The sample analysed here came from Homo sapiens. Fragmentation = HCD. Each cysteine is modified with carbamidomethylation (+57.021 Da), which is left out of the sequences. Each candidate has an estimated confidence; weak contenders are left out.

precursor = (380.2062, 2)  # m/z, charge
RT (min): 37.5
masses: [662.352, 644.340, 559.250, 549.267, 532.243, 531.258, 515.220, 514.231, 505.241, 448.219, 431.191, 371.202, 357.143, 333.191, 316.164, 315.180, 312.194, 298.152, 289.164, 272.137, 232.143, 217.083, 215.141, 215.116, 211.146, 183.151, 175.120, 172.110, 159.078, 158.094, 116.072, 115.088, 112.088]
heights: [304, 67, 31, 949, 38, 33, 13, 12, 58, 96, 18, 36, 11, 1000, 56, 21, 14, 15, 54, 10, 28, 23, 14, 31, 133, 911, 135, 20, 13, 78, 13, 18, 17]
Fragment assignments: 112.088 is immonium R-NH3, 158.094 is y1-NH3, 159.078 is int. TG, 175.120 is y1, 183.151 is a2, 211.146 is b2, 215.116 is y2-NH3, 215.141 is int. IT, 217.083 is int. TD, 232.143 is y2, 312.194 is b3, 315.180 is y3-H2O, 316.164 is y3-NH3, 333.191 is y3, 371.202 is parent-H2O++, 431.191 is y4-NH3, 448.219 is y4, 531.258 is y5-H2O, 532.243 is y5-NH3, 549.267 is y5, 644.340 is y6-H2O, 662.352 is y6
Proposed peptides:
- PITDTGR [near certain, 99%]
Molecular formula: C31H54N10O12
Cleavages seen: 6 of 6
Protein: Inosine-5'-monophosphate dehydrogenase 2 (IMPDH2, P12268)
Protein positions: 143-149
Protein's organism: Homo sapiens
Order not shown by the fragments: none